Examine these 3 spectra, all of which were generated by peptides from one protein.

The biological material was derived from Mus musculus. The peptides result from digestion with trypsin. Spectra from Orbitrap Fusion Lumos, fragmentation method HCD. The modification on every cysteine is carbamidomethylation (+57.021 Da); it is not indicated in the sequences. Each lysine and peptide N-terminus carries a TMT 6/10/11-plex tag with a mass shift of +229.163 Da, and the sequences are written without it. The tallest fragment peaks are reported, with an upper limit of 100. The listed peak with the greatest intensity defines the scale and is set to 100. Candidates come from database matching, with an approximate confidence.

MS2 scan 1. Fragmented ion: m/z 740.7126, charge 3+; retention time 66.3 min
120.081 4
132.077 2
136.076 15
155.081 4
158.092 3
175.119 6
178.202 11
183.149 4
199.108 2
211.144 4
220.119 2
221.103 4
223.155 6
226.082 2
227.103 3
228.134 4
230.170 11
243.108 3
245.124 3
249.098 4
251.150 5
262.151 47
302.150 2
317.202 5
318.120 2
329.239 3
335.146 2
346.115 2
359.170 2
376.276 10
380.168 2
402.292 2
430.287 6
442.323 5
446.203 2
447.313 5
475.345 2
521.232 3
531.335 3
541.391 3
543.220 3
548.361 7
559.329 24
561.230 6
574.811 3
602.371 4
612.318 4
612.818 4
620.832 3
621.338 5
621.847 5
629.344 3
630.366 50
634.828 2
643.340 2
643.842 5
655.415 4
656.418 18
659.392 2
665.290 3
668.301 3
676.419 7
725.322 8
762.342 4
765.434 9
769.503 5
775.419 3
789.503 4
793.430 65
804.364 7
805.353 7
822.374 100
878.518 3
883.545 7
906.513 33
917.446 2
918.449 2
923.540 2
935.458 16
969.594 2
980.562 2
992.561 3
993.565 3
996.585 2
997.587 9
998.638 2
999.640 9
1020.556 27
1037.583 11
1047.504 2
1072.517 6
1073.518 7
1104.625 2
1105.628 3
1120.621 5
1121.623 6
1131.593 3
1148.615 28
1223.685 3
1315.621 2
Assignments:
120.081 immonium F
136.076 immonium Y
155.081 internal PG
158.092 y1-NH3
175.119 y1
183.149 internal LP-CO
211.144 internal LP
223.155 internal HL-CO
228.134 internal LN
230.170 intact tag
243.108 internal NQ
245.124 y2-NH3
251.150 internal HL
262.151 y2
302.150 internal PGF
317.202 b1
359.170 y3-H2O
380.168 internal NQH
402.292 a2
430.287 b2
446.203 y4-H2O
521.232 y5
531.335 a3
559.329 b3
561.230 internal PGFGSD
602.371 a4
630.366 b4
634.828 b9-NH3++
643.340 b9++
668.301 y6
725.322 y7
765.434 a5
775.419 b5-H2O
793.430 b5
804.364 y8-H2O
805.353 y8-NH3
822.374 y8
878.518 a6
906.513 b6
917.446 y9-H2O
918.449 y9-H2O iso1
935.458 y9
992.561 a7
993.565 a7 iso1
1020.556 b7
1072.517 y10
1073.518 y10 iso1
1120.621 a8
1121.623 a8 iso1
1131.593 b8-NH3
1148.615 b8
First choice: SLEAYLNQHLPGFGSDSR
Posterior probability: 99%
Likely co-fragmented peptide: VLVDINNPEPLIQTAK [z=3] - y1 376.276, b2 442.323, y2 447.313, b3 541.391, y3 548.361, b4 656.418, y4 676.419, b5 769.503, y5 789.503, b6 883.545, b7 997.587, y7 999.640, b9 1223.685

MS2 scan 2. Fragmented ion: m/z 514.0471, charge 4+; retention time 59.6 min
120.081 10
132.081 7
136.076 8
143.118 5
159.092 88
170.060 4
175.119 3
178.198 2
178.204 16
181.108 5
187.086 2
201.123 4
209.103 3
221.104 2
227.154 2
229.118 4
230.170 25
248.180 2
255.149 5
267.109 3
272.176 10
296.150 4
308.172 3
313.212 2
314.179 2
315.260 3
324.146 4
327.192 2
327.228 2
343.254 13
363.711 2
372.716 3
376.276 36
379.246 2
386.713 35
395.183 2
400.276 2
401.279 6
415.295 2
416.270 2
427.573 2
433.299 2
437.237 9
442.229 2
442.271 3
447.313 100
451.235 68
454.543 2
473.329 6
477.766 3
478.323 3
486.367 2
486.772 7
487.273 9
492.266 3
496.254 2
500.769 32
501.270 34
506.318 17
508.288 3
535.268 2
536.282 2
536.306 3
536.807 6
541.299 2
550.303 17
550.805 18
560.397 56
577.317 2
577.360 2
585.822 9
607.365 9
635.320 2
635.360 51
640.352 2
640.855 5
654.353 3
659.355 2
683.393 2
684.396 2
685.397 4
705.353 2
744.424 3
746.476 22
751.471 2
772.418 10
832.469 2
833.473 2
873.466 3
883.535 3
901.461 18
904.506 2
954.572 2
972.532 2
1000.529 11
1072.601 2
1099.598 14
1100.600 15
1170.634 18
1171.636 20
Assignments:
136.076 immonium Y
159.092 immonium W
181.108 internal AH-CO
201.123 internal EV-CO
209.103 internal AH
229.118 internal EV
230.170 intact tag
267.109 internal EH
296.150 internal HW-CO
308.172 internal VAH
315.260 a1
324.146 internal HW
343.254 b1
376.276 y1
386.713 b4++
395.183 internal AHW
442.229 b5-H2O++
442.271 y5++
447.313 y2
451.235 b5++
478.323 a2
500.769 b6++
501.270 b6++ iso1
506.318 b2
541.299 b7-H2O++
550.303 b7++
550.805 b7++ iso1
560.397 y3
585.822 b8++
607.365 a3
635.360 b3
654.353 b9++
744.424 a4
746.476 y4
772.418 b4
873.466 a5
883.535 y5
901.461 b5
954.572 y6
972.532 a6
1000.529 b6
1099.598 b7
1100.600 b7 iso1
1170.634 b8
1171.636 b8 iso1
First choice: LYEHEVVAHWIAK
Posterior probability: 99%

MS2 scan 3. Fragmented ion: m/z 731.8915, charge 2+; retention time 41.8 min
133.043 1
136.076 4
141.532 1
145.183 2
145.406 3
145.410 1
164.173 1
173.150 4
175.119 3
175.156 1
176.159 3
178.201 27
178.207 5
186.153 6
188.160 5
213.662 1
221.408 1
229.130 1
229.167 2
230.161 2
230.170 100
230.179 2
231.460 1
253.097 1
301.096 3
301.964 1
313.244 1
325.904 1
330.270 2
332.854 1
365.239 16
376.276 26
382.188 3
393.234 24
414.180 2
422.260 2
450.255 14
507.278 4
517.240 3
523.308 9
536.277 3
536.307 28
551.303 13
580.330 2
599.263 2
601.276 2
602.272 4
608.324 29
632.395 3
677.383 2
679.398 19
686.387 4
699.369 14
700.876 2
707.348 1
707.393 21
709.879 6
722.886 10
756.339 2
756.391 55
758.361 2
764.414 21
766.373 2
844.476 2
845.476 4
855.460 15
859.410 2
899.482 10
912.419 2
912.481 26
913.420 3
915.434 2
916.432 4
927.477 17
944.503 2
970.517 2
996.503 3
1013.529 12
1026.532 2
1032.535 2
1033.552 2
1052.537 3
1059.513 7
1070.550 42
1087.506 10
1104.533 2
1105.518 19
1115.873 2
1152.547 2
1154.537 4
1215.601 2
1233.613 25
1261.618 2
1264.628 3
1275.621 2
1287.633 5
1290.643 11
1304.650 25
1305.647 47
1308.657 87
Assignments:
133.043 immonium C(cam)
136.076 immonium Y
230.170 intact tag
365.239 a1
376.276 y1
393.234 b1
422.260 a2
450.255 b2
523.308 a3
536.307 y2
551.303 b3
580.330 a4
608.324 b4
679.398 a5
699.369 y3
707.393 b5
722.886 parent-H2O++
756.391 y4
764.414 b6
855.460 y5
899.482 a7
912.481 y6
927.477 b7
996.503 y7-NH3
1013.529 y7
1052.537 y8-H2O
1059.513 a8
1070.550 y8
1087.506 b8
First choice: YGTGVGYCK
Posterior probability: 99%

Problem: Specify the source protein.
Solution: Acyl-CoA dehydrogenase family member 11 (Acad11, Q80XL6).

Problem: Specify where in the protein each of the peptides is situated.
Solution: SLEAYLNQHLPGFGSDSR (22-39), YGTGVGYCK (167-175), LYEHEVVAHWIAK (663-675).

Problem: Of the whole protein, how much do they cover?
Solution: 40 of 779 residues; coverage 5%.